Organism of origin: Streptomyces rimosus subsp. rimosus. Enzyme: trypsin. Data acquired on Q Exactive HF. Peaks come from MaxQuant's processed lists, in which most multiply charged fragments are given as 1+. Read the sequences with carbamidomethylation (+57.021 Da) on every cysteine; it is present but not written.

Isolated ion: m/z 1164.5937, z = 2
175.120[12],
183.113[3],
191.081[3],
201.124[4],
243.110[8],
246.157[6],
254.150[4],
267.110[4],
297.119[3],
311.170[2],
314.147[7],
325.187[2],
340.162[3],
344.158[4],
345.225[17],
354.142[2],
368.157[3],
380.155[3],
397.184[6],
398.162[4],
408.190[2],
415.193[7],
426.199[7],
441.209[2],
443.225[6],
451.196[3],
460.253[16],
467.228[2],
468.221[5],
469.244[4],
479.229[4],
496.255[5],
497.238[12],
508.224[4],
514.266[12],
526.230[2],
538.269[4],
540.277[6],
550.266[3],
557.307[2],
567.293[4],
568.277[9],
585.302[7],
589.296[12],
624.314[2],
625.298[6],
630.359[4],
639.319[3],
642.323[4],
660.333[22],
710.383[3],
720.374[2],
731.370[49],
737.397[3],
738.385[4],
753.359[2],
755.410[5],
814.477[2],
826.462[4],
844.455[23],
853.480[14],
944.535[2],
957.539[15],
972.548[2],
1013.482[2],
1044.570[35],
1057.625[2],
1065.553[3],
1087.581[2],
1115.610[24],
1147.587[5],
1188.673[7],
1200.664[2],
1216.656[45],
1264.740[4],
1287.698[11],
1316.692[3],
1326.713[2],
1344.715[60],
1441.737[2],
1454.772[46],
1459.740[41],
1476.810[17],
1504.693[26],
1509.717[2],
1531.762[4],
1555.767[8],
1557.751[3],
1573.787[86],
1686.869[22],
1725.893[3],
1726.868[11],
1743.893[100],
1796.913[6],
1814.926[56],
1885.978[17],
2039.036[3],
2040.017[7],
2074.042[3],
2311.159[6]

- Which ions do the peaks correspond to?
  y_1 +R = 175.120, y_2 +A = 246.157, y_3 +V = 345.225, y_4 +D = 460.253, y_5 +E = 589.296, y_6 +A = 660.333, y_7 +A = 731.370, y_8 +I = 844.455, y_9 +L = 957.539, y_10 +S = 1044.570, y_11 +A = 1115.610, y_12 +T = 1216.656, y_13 +A = 1287.698, y_14 +G = 1344.715, y_15 +D = 1459.740, y_16 +N = 1573.787, y_17 +L = 1686.869, y_18 +G = 1743.893, y_19 +A = 1814.926, y_20 +A = 1885.978, b_2 +VT = 201.124, b_5 +AGN = 443.225, b_6 +A = 514.266, b_7 +A = 585.302, b_8 +G = 642.323, b_9 +L = 755.410, y_14-H2O = 1326.713, y_15-H2O = 1441.737, y_16-H2O = 1555.767, y_18-H2O = 1725.893, y_18-NH3 = 1726.868, y_19-H2O = 1796.913, y_22-H2O = 2039.036, y_22-NH3 = 2040.017, b_2-H2O = 183.113, b_3-H2O = 254.150, b_4-H2O = 311.170, b_5-NH3 = 426.199, b_6-H2O = 496.255, b_6-NH3 = 497.238, b_7-H2O = 567.293, b_7-NH3 = 568.277, b_8-H2O = 624.314, b_8-NH3 = 625.298, b_9-H2O = 737.397, b_9-NH3 = 738.385, a_7 = 557.307, int. AGN = 243.110, int. AGNA = 314.147, int. TAGN = 344.158

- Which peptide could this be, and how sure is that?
  VTAGNAAGLNDGATASLIAAEDVAR
Est. probability: 0.99

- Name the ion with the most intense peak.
  The identity of the m/z 1743.893 peak is y_18: the last 18 residues (GLNDGATASLIAAEDVAR), charge 1+.

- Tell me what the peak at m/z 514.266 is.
  It is b_6 at m/z 514.266: the first 6 residues (VTAGNA), charge 1+.

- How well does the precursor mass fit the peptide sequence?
  Calculated m/z 1164.5931 implies an error of +0.5 ppm.